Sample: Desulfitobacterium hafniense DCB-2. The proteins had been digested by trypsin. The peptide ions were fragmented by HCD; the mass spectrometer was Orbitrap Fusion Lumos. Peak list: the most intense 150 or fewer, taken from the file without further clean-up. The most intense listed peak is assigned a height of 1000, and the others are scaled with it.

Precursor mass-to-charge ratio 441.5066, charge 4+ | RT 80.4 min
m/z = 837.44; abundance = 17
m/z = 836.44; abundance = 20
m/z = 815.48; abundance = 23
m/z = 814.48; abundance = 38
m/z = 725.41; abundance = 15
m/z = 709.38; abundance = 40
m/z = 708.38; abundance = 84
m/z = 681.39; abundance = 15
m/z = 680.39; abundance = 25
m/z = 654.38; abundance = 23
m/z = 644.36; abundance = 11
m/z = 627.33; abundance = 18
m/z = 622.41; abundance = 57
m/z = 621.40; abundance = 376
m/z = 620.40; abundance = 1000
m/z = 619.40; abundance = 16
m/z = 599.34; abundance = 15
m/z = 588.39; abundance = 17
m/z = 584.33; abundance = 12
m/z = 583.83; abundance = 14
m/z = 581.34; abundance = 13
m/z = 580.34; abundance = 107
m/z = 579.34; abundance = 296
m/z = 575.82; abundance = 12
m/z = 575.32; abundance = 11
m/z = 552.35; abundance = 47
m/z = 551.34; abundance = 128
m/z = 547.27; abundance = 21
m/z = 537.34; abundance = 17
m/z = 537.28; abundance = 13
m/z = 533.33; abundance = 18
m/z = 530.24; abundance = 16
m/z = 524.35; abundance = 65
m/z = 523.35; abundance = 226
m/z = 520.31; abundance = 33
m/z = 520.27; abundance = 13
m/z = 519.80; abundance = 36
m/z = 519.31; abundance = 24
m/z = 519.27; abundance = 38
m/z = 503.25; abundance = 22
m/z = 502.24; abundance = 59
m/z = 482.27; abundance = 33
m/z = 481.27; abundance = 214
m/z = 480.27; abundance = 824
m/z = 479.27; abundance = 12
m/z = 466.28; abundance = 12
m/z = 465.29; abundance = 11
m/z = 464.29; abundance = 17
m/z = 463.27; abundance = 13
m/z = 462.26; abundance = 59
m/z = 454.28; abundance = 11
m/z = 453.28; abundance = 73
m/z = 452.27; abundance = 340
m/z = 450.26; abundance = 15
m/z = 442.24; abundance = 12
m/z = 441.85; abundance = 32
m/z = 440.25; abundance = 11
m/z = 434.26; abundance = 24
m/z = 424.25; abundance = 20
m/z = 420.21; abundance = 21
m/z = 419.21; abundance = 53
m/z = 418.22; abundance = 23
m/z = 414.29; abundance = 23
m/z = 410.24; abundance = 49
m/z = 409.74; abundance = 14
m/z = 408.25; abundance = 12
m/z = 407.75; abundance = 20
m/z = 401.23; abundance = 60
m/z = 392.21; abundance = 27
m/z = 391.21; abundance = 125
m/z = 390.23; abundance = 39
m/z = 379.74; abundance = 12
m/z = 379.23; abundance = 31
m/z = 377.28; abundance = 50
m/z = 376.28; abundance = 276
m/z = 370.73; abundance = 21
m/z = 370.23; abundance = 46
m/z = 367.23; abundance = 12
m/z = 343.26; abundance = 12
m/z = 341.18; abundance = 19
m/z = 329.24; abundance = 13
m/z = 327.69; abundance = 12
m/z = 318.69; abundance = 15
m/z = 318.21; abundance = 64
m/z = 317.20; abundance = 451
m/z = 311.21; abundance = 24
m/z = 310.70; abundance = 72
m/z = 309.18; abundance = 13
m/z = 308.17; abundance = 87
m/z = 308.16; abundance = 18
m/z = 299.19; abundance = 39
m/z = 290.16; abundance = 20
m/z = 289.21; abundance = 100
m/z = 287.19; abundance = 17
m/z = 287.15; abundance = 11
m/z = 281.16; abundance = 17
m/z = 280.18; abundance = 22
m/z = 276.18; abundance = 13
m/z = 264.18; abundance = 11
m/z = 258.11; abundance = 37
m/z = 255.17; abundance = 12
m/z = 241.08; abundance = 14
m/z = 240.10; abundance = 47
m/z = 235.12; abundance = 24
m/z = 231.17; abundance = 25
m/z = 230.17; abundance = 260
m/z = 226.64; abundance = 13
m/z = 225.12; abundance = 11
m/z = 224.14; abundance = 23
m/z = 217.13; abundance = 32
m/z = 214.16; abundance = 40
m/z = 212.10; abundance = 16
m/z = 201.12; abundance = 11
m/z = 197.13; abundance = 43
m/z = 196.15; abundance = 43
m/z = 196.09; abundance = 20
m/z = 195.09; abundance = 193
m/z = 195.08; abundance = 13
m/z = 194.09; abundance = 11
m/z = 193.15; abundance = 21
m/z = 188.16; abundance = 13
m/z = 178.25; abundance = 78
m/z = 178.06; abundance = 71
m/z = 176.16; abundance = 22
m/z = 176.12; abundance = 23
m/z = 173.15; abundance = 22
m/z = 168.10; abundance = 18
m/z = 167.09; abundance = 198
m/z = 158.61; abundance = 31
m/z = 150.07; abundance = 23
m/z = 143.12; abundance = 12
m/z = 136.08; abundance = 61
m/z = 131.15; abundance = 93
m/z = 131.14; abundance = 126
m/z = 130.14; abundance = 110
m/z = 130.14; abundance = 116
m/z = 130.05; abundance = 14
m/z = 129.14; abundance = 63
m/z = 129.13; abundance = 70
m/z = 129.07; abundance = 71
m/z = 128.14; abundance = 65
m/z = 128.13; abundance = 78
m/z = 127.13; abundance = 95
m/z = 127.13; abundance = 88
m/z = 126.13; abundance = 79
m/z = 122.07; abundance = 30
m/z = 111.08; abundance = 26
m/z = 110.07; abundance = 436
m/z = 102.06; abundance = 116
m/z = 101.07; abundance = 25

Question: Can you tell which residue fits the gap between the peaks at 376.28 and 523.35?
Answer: The interval measures 147.07 and matches phenylalanine (F), residue mass 147.07.

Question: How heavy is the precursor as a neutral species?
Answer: From (m/z − 1.00728) × 4 we get 1761.997 Da.

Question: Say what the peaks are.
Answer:
immonium Q 101.07
immonium E 102.06
immonium H 110.07
immonium H isotope 111.08
tag reporter 126.13
tag reporter 127.13
tag reporter 127.13
tag reporter 128.13
tag reporter 128.14
tag reporter 129.13
tag reporter 129.14
tag reporter 130.14
tag reporter 130.14
tag reporter 131.14
tag reporter 131.15
immonium Y 136.08
internal GH-CO 167.09
internal GH-CO isotope 168.10
internal GH 195.09
internal GH isotope 196.09
whole tag 230.17
whole tag isotope 231.17
internal HP 235.12
internal EQ-H2O 240.10
internal EQ 258.11
a(1) 289.21
internal IGH 308.17
internal IGH isotope 309.18
y(3)(2+) 310.70
y(3)(2+) isotope 311.21
b(1) 317.20
b(1) isotope 318.21
y(1) 376.28
y(1) isotope 377.28
y(4)(2+) 379.23
y(4)(2+) isotope 379.74
y(5)(2+) 407.75
y(5)(2+) isotope 408.25
a(2) 452.27
a(2) isotope 453.28
a(2) 2nd isotope 454.28
b(2)-H2O 462.26
y(6)(2+) 464.29
b(2) 480.27
b(2) isotope 481.27
b(2) 2nd isotope 482.27
y(7)-NH3(2+) 519.80
y(7)-NH3(2+) isotope 520.31
y(2) 523.35
y(2) isotope 524.35
a(3) 551.34
a(3) isotope 552.35
b(3) 579.34
b(3) isotope 580.34
b(3) 2nd isotope 581.34
y(8)-H2O(2+) 583.83
y(8)-H2O(2+) isotope 584.33
y(3) 620.40
y(3) isotope 621.40
y(3) 2nd isotope 622.41
a(4) 680.39
a(4) isotope 681.39
b(4) 708.38
b(4) isotope 709.38
y(5) 814.48
y(5) isotope 815.48
b(5) 836.44
b(5) isotope 837.44

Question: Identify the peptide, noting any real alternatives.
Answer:
1. (+229.16)-SYVEQIGHPFK(+229.16) | very strong, 99%